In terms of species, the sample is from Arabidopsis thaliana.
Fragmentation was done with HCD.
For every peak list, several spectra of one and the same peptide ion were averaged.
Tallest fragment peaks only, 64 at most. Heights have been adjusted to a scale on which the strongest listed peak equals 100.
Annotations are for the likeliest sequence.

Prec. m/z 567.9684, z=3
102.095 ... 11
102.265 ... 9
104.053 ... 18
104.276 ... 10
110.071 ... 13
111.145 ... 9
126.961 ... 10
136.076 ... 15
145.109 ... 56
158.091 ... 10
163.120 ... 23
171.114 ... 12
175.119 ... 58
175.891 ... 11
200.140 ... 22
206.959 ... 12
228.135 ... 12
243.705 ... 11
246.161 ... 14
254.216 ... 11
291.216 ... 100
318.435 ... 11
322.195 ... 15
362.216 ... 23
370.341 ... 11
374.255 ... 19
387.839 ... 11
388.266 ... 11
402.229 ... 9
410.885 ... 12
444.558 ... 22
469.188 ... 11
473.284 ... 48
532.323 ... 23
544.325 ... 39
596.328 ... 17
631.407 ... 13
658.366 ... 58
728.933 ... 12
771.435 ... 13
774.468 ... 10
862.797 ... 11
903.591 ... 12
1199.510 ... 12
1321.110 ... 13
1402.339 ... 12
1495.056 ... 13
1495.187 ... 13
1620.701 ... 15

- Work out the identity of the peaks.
  y1+ +K(+144.10) 291.216, y4+ +GTM(+15.99) 596.328, b1+ +(+144.10)-T 246.161, b3+ +IN 473.284, b4+ +A 544.325, b5+ +N 658.366, b6+ +I 771.435, y2-CH4SO+ 374.255, y4-CH4SO+ 532.323, imm M 104.053, intact tag 145.109

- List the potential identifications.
  (+144.10)-TINANIGMFGTM(+15.99)K(+144.10)
Chance of being right: 95%